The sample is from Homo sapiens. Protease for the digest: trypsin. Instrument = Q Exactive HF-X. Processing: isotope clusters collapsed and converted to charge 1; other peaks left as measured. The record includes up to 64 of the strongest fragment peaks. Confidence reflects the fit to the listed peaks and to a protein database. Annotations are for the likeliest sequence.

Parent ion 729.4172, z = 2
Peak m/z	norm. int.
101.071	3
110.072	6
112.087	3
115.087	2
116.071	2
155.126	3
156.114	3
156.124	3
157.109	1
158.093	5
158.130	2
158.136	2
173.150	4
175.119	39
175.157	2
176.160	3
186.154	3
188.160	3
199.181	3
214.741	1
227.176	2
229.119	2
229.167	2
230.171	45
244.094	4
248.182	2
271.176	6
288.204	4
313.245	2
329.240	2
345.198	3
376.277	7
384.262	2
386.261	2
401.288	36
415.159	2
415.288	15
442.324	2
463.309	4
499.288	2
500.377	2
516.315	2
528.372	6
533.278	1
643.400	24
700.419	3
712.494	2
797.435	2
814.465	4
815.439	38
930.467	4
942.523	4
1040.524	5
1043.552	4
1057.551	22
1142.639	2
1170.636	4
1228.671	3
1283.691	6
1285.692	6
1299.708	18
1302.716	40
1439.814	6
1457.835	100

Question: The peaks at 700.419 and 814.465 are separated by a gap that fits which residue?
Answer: Subtraction gives 114.046, which matches the residue mass of asparagine (N) (114.043).

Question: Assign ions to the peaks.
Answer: y1 175.119, y2 288.204, y3 401.288, y4 516.315, y7 815.439, y8 930.467, y9 1043.552, b2 415.288, b3 528.372, b4 643.400, b5 700.419, b6 814.465, b7 942.523, b8 1057.551, b9 1170.636, y1-18 157.109, y1-17 158.093, y2-17 271.176, y3-17 384.262, y4-17 499.288, b6-17 797.435, b8-17 1040.524, a3 500.377, a9 1142.639, parent 1457.835, int. LI-28 199.181, int. LI 227.176, int. LD 229.119, int. QD 244.094, int. DGNQ 415.159, imm Q 101.071, imm R-17 112.087, tag ion 230.171

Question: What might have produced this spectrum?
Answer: GK(tmt)LDGNQDLIR, firm, 99%

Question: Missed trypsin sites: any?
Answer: The missed-cleavage count is 1, with no cut after K2.

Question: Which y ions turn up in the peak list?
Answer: y1, y2, y3, y4, y7, y8 and y9.

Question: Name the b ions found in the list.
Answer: b2, b3, b4, b5, b6, b7, b8 and b9.